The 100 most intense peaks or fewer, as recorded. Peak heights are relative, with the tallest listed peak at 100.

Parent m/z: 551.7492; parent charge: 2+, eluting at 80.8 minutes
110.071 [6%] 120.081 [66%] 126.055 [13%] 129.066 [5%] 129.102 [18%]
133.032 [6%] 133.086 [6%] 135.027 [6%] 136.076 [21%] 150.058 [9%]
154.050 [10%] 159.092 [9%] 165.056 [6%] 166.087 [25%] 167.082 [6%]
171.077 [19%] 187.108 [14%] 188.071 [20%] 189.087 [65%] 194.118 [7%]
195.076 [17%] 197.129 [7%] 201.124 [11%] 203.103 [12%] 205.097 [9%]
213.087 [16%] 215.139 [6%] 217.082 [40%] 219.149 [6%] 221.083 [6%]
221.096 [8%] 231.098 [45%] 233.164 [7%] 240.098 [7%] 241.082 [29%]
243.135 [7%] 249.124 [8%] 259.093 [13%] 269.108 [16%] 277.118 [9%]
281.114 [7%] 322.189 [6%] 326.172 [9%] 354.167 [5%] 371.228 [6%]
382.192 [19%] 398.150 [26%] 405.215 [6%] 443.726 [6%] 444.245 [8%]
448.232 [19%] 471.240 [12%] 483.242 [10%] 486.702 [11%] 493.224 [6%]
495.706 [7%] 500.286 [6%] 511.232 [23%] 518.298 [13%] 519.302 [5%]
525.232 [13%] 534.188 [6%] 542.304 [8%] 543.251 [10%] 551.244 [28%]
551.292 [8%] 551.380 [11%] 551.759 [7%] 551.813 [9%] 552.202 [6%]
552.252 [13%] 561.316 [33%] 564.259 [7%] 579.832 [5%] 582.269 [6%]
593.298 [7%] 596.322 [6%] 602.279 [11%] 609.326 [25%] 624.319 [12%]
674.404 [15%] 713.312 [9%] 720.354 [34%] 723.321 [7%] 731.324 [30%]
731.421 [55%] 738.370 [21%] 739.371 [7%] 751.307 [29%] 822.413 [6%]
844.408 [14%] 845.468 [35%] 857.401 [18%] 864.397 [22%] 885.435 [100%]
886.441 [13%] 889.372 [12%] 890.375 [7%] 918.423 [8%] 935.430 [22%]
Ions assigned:
110.071,imm H
150.058,y1
221.096,y2
231.098,a2
241.082,b2-H2O
259.093,b2
354.167,b3-H2O
471.240,y4
602.279,y5
713.312,y6-H2O
731.324,y6
751.307,b6-H2O
844.408,y7
864.397,b7-H2O
935.430,b8-H2O
First choice: EEIEMHIAM (almost certain, 99%)
Modifications: none
Molecular formula: C46H75N11O16S2
Precursor error: +0.3 ppm
Matched intensity: 17%
Cleavages seen: 6 of 8
Organism: Homo sapiens
Observed mass: 1101.484 Da
Order not fixed by the main ion series: H6-I7
Looks chimeric with: EEGNLLRSW, 2+, precursor 552.28. Ions: y1 205.097, y3 448.232, y4 561.316, y5 674.404, y7 845.468

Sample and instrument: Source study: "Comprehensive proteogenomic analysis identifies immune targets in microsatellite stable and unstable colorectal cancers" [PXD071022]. This one is from Homo sapiens. The peptides were measured without protease digestion. For these measurements the instrument was Orbitrap Ascend.